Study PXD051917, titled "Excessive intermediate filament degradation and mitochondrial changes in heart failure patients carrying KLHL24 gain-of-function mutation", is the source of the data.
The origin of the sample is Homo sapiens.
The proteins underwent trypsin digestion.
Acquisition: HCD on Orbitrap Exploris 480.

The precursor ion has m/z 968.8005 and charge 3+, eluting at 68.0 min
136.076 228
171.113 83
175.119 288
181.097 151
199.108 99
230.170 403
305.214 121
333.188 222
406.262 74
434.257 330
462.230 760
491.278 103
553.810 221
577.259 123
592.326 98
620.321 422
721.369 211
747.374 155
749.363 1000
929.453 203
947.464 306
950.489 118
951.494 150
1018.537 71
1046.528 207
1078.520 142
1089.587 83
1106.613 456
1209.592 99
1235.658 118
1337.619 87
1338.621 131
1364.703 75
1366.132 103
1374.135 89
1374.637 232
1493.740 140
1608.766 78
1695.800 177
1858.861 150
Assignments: 136.076 -> immonium Y, 171.113 -> internal PT-CO, 175.119 -> y1, 181.097 -> internal PT-H2O, 199.108 -> internal PT, 305.214 -> tag ion, 333.188 -> y3, 406.262 -> a1, 434.257 -> b1, 462.230 -> y4, 491.278 -> b2, 553.810 -> y7++, 577.259 -> y5, 592.326 -> a3, 620.321 -> b3, 721.369 -> a4, 747.374 -> y10++, 749.363 -> b4, 929.453 -> b6-H2O, 947.464 -> b6, 1018.537 -> a7, 1046.528 -> b7, 1078.520 -> y16++, 1089.587 -> y7-NH3, 1106.613 -> y7, 1209.592 -> b8, 1235.658 -> y8, 1364.703 -> y9, 1493.740 -> y10, 1608.766 -> y11, 1695.800 -> y12, 1858.861 -> y13
Putative peptide: (+304.21)-EGEEPTVYSDEEEPK(+304.21)DESAR
Match confidence: high
PTMs: a TMTpro tag on the N-terminus and a TMTpro tag on K15 | Chemical formula: C110[13C]14H192N26[15N]4O49 | Theoretical neutral mass: 2903.3806 Da | Error: -0.3 ppm | Intensity explained: 84% | Bonds covered: 16 of 19 | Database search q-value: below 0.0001 | From protein: Membrane-associated progesterone receptor component 1 (PGRMC1, O00264) | Protein positions: 173-192 | Residues whose order the peaks leave open: P5-T6, P14-K15, S18-A19